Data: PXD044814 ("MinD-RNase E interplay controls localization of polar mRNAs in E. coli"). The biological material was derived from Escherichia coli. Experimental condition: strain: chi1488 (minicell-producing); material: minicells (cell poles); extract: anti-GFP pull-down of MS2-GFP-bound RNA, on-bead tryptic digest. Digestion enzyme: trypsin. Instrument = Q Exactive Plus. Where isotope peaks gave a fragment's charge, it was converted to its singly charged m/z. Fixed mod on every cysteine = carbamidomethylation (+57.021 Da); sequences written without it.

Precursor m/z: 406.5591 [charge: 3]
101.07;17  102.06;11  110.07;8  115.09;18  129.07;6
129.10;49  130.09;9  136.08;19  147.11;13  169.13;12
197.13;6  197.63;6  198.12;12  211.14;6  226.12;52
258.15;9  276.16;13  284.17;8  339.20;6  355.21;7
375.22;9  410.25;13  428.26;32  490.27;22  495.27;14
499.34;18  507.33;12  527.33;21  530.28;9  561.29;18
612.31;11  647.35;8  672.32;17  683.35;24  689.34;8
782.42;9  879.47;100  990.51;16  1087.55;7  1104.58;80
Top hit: LPQPVAEQAHK [very strong]
Theoretical neutral mass: 1216.6564 Da
Precursor error: -0.8 ppm
Explained intensity: 65%
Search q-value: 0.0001
Organism: Escherichia coli
Neutral mass: 1216.655 Da
Residues whose order the peaks leave open: E7-Q8
Fragment annotation:
147.11 → y(1)
284.17 → y(2)
355.21 → y(3)
612.31 → y(5)
683.35 → y(6)
782.42 → y(7)
879.47 → y(8)
1104.58 → y(10)
211.14 → b(2)
339.20 → b(3)
129.10 → y(1)-18
130.09 → y(1)-17
990.51 → y(9)-17
495.27 → y(9)-18^2
1087.55 → y(10)-17
169.13 → int(PV-28)
197.13 → int(PV)
198.12 → int(PQ-28)
226.12 → int(PQ)
101.07 → imm(Q)
102.06 → imm(E)
110.07 → imm(H)